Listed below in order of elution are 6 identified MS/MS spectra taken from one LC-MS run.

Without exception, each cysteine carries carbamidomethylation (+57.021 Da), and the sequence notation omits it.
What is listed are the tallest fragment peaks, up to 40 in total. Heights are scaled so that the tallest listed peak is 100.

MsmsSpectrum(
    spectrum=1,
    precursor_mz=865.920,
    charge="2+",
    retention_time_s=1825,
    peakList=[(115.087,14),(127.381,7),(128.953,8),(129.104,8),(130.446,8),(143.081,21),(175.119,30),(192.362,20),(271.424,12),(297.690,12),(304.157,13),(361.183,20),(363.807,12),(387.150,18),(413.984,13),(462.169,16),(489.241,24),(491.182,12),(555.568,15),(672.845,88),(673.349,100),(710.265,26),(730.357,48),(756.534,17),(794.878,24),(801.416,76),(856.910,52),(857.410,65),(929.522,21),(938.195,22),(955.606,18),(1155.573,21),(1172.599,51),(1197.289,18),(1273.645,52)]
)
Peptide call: AAEDATNEKQALQGER
Conf.: firm
Modifications: none
Protein: Neurofilament light polypeptide (NEFL, P07196)
Species: Homo sapiens
Measured neutral mass: 1729.825 Da
Interpreted peaks:
673.349,y12²⁺ M+1
672.845,y12²⁺
801.416,y7
857.410,precursor-NH3²⁺
1273.645,y11
856.910,precursor-H2O²⁺
1172.599,y10
730.357,y13²⁺
175.119,y1
489.241,y4
794.878,y14²⁺
143.081,b2
929.522,y8
1155.573,y10-NH3
361.183,y3
387.150,b4
115.087,a2
304.157,y2

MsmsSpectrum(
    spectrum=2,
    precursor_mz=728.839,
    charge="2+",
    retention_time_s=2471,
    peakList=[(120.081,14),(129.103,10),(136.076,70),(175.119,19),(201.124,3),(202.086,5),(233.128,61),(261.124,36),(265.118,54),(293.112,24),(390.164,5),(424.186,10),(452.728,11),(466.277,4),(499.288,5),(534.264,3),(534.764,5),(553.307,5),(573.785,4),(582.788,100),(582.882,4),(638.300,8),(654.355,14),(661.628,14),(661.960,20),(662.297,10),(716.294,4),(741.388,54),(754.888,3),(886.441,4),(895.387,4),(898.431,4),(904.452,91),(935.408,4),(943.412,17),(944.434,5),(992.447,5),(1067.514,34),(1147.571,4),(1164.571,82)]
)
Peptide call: YEPYYSTSYKR
Conf.: firm
Modifications: none
Protein: Neurofilament light polypeptide (NEFL, P07196)
Species: Homo sapiens
Measured neutral mass: 1455.663 Da
Interpreted peaks:
582.788,y9²⁺
904.452,y7
1164.571,y9
136.076,Imm-Y
233.128,int(PY-CO)
741.388,y6
265.118,a2
261.124,int(PY)
1067.514,y8
293.112,b2
175.119,y1
654.355,y5
452.728,y7²⁺
424.186,int(PYY)
638.300,y10-H2O²⁺
553.307,y4
390.164,b3
573.785,y9-H2O²⁺
716.294,b5
466.277,y3
886.441,y7-H2O
534.264,y8²⁺

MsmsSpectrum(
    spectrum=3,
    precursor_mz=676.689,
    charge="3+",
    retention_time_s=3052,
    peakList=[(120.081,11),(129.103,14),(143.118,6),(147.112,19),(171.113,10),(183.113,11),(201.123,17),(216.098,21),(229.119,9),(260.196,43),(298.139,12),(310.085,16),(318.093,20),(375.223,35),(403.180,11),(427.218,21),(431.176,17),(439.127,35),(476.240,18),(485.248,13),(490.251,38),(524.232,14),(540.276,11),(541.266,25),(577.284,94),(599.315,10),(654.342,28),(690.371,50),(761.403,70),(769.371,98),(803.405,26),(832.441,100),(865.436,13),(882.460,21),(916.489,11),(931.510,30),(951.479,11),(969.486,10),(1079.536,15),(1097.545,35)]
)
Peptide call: PSLENLDLSQVAAISN[Deamidated]DLK
Conf.: firm
Modifications: deamidation on N16
Protein: Neurofilament light polypeptide (NEFL, P07196)
Species: Homo sapiens
Measured neutral mass: 2027.045 Da
Interpreted peaks:
832.441,y8
769.371,b7
577.284,y5
761.403,y7
690.371,y6
260.196,y2
490.251,y4
375.223,y3
1097.545,b10
931.510,y9
654.342,b6
541.266,b5
427.218,b4
882.460,b8
216.098,int(SQ)
318.093,int(SN[Deamidated]D)
147.112,y1
201.123,int(SL)
431.176,int(ISN[Deamidated]D)
1079.536,b10-H2O
524.232,b5-NH3
129.103,y1-H2O
865.436,b8-NH3
183.113,int(SL-H2O)
951.479,b9-H2O
171.113,int(VA)
969.486,b9
229.119,int(LD)
143.118,int(VA-CO)

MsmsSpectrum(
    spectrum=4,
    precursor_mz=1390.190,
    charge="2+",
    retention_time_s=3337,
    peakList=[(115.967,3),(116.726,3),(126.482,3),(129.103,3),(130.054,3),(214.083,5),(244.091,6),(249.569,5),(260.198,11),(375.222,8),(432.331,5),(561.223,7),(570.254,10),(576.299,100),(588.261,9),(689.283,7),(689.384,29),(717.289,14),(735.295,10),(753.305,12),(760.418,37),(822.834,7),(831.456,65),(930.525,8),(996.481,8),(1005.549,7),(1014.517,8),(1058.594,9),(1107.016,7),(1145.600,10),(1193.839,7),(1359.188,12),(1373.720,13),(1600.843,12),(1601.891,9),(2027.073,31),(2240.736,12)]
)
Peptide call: SSSSGSLM[Oxidation]PSLENLDLSQVAAISNDLK
Conf.: good
Modifications: oxidation on M8
Protein: Neurofilament light polypeptide (NEFL, P07196)
Species: Homo sapiens
Measured neutral mass: 2778.365 Da
Interpreted peaks:
576.299,y5
831.456,y8
760.418,y7
2027.073,y19
689.384,y6
1373.720,y13
753.305,b8
1600.843,y15
260.198,y2
735.295,b8-H2O
1145.600,y11
588.261,b7-H2O
1058.594,y10
930.525,y9
375.222,y3
244.091,b3-H2O
129.103,y1-H2O

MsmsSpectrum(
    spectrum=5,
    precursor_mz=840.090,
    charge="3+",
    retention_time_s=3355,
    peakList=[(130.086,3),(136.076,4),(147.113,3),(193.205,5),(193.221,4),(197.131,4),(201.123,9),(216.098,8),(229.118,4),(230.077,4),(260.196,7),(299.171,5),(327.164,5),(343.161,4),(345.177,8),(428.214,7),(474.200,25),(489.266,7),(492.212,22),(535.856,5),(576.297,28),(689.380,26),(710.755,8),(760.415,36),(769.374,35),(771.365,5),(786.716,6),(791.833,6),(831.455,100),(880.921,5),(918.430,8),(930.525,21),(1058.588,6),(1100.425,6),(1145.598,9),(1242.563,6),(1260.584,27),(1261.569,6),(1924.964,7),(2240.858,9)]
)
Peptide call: SGSLM[Oxidation]PSLENLDLSQVAAISNDLK
Conf.: good
Modifications: oxidation on M5
Protein: Neurofilament light polypeptide (NEFL, P07196)
Species: Homo sapiens
Measured neutral mass: 2517.248 Da
Interpreted peaks:
831.455,y8
760.415,y7
576.297,y5
1260.584,b12
689.380,y6
474.200,b5-H2O
492.212,b5
930.525,y9
1145.598,y11
201.123,int(SL)
918.430,b9
216.098,int(SQ)
345.177,b4
1924.964,b19-H2O
428.214,b5-CH4SO
260.196,y2
489.266,y4
1058.588,y10
1242.563,b12-H2O
771.365,b8-H2O
327.164,b4-H2O
299.171,int(QVA)
343.161,int(NLD)
229.118,int(LD)
230.077,int(ND)
130.086,y1-NH3
147.113,y1

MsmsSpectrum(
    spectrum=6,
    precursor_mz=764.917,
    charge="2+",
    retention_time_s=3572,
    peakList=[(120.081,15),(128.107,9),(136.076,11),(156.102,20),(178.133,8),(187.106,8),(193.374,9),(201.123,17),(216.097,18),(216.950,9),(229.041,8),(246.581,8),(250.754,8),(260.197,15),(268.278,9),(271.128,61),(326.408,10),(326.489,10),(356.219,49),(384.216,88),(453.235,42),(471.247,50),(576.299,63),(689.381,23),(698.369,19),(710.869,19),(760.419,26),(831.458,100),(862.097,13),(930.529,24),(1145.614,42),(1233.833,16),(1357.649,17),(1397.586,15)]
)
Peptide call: [Acetyl]-LDLSQVAAISNDLK
Conf.: firm
Modifications: acetylation on the N-terminus
Protein: Neurofilament light polypeptide (NEFL, P07196)
Species: Homo sapiens
Measured neutral mass: 1527.819 Da
Interpreted peaks:
831.458,y8
384.216,b3
576.299,y5
271.128,b2
471.247,b4
356.219,a3
1145.614,y11
453.235,b4-H2O
760.419,y7
930.529,y9
689.381,y6
156.102,b1
698.369,b6
216.097,int(SQ)
201.123,int(LS)
260.197,y2
128.107,a1

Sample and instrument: Species sampled: Homo sapiens. These are HCD spectra.